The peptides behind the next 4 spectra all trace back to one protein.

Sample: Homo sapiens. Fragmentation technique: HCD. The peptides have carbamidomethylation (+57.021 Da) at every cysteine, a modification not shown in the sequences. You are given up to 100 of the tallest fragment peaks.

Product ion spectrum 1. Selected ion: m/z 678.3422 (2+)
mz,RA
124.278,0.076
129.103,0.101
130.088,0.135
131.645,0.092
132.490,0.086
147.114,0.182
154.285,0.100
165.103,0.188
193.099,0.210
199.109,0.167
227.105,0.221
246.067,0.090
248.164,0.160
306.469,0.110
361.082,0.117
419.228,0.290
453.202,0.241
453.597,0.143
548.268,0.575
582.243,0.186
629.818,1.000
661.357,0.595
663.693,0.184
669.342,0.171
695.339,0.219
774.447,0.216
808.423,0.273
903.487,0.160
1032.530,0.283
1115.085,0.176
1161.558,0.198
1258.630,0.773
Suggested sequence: PPEEEIIEGNTK (near certain, 99%)
Explained peaks:
147.114  y1 +K
248.164  y2 +T
419.228  y4 +GN
548.268  y5 +E
661.357  y6 +I
774.447  y7 +I
903.487  y8 +E
1032.530  y9 +E
1258.630  y11 +PE
629.818  y11++
453.202  b4
582.243  b5 +E
695.339  b6 +I
808.423  b7 +I
129.103  y1-H2O
130.088  y1-NH3
669.342  p-H2O++
199.109  PE-CO internal
227.105  PE internal

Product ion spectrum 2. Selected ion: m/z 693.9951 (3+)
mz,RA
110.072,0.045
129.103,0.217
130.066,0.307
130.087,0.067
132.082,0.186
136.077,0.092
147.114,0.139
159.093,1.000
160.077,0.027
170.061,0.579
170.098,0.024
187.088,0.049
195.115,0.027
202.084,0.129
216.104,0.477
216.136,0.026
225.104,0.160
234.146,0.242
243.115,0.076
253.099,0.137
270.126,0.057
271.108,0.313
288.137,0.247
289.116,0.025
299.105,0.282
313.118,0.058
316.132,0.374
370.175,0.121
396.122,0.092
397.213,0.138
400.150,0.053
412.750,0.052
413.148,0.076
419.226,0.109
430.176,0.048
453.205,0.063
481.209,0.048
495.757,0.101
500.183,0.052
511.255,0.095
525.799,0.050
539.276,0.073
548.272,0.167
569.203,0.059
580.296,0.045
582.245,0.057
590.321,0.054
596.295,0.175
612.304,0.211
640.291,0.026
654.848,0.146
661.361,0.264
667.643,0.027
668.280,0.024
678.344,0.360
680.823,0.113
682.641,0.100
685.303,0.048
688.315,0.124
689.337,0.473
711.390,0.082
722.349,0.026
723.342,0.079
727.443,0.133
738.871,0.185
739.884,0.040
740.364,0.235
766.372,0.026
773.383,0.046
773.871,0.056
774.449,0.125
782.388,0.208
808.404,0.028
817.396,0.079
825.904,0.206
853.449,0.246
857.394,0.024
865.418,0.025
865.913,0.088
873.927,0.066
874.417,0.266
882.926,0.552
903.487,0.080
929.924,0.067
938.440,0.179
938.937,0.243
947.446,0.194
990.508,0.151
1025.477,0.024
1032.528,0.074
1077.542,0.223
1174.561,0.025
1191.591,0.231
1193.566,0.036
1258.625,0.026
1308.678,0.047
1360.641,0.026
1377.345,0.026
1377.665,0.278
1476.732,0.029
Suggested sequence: WENSSVWNSHLQTNYSK (near certain, 99%)
Explained peaks:
147.114  y1 +K
234.146  y2 +S
397.213  y3 +Y
511.255  y4 +N
612.304  y5 +T
740.364  y6 +Q
853.449  y7 +L
990.508  y8 +H
495.757  y8++
1077.542  y9 +S
539.276  y9++
1191.591  y10 +N
596.295  y10++
1377.665  y11 +W
689.337  y11++
1476.732  y12 +V
738.871  y12++
782.388  y13++ +S
825.904  y14++ +S
882.926  y15++ +N
947.446  y16++ +E
316.132  b2 +WE
430.176  b3 +N
129.103  y1-H2O
130.087  y1-NH3
216.136  y2-H2O
722.349  y6-H2O
723.342  y6-NH3
1174.561  y10-NH3
1360.641  y11-NH3
680.823  y11-NH3++
773.383  y13-H2O++
773.871  y13-NH3++
817.396  y14-NH3++
873.927  y15-H2O++
874.417  y15-NH3++
938.440  y16-H2O++
938.937  y16-NH3++
413.148  b3-NH3
500.183  b4-NH3
685.303  b6-H2O
288.137  a2
688.315  p-NH3+++
202.084  NS internal
271.108  NSS-H2O internal
289.116  NSS internal
110.072  immonium H
136.077  immonium Y
159.093  immonium W

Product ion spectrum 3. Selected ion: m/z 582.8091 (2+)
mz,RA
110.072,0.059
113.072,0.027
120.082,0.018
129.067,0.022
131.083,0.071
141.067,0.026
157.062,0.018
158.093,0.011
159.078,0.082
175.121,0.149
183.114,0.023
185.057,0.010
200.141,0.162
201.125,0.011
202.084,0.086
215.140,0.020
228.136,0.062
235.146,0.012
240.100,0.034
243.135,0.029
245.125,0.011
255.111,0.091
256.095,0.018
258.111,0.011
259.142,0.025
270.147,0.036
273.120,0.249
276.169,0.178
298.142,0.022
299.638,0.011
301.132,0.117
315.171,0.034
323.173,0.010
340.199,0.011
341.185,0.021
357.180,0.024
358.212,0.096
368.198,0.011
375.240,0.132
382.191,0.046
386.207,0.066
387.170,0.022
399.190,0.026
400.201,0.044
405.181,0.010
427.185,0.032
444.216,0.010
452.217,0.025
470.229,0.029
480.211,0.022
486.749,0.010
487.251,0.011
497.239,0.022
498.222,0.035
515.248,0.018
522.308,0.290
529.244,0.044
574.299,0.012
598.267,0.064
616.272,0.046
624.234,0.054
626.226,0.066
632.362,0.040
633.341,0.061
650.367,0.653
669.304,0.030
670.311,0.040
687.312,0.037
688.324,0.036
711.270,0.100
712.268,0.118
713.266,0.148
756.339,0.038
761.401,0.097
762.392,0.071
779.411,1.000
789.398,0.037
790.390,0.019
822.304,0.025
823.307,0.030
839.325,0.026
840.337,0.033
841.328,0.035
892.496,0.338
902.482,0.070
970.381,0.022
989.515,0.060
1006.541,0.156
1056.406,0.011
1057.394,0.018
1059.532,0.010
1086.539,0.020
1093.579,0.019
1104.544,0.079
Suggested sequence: ASNLEQFVTR (near certain, 99%)
Explained peaks:
175.121  y1 +R
276.169  y2 +T
375.240  y3 +V
522.308  y4 +F
650.367  y5 +Q
779.411  y6 +E
892.496  y7 +L
1006.541  y8 +N
1093.579  y9 +S
159.078  b2 +AS
273.120  b3 +N
386.207  b4 +L
515.248  b5 +E
158.093  y1-NH3
259.142  y2-NH3
358.212  y3-NH3
632.362  y5-H2O
633.341  y5-NH3
761.401  y6-H2O
762.392  y6-NH3
989.515  y8-NH3
141.067  b2-H2O
255.111  b3-H2O
256.095  b3-NH3
368.198  b4-H2O
497.239  b5-H2O
498.222  b5-NH3
131.083  a2
245.125  a3
574.299  p-NH3++
183.114  VT-H2O internal
200.141  NL-CO internal
201.125  VT internal
202.084  SN internal
215.140  LE-CO internal
228.136  NL internal
240.100  EQ-H2O internal
243.135  LE internal
258.111  EQ internal
315.171  SNL internal
357.180  NLE internal
387.170  EQF-H2O internal
405.181  EQF internal
444.216  SNLE internal
120.082  immonium F

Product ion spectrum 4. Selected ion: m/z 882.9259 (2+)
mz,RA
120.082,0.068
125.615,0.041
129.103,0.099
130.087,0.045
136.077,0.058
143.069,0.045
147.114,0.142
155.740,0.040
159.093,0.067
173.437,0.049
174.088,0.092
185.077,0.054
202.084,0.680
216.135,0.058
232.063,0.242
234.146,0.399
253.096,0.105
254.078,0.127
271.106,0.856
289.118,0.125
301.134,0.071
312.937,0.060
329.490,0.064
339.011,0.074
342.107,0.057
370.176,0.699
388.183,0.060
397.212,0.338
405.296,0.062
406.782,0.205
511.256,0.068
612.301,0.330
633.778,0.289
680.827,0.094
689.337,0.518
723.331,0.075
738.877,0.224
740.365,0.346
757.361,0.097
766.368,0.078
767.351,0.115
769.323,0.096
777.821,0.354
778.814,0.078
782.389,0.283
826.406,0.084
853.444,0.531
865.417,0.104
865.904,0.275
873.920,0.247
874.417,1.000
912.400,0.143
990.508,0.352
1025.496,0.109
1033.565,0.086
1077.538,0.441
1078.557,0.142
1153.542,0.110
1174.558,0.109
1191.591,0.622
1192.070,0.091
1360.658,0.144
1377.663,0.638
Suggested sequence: NSSVWNSHLQTNYSK (near certain, 99%)
Explained peaks:
147.114  y1 +K
234.146  y2 +S
397.212  y3 +Y
511.256  y4 +N
612.301  y5 +T
740.365  y6 +Q
853.444  y7 +L
990.508  y8 +H
1077.538  y9 +S
1191.591  y10 +N
1377.663  y11 +W
689.337  y11++
738.877  y12++ +V
782.389  y13++ +S
202.084  b2 +NS
289.118  b3 +S
388.183  b4 +V
912.400  b8
1025.496  b9 +L
1153.542  b10 +Q
766.368  b13++ +TNY
129.103  y1-H2O
130.087  y1-NH3
216.135  y2-H2O
723.331  y6-NH3
1174.558  y10-NH3
1360.658  y11-NH3
680.827  y11-NH3++
271.106  b3-H2O
370.176  b4-H2O
757.361  b13-H2O++
174.088  a2
873.920  p-H2O++
874.417  p-NH3++
301.134  WN internal
136.077  immonium Y
159.093  immonium W

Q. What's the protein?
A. N-terminal EF-hand calcium-binding protein 1 (NECAB1, Q8N987).

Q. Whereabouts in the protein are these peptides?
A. ASNLEQFVTR (124-133), PPEEEIIEGNTK (237-248), WENSSVWNSHLQTNYSK (305-321), NSSVWNSHLQTNYSK (307-321).

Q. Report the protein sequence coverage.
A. Together they cover 39 out of 351 residues (11%).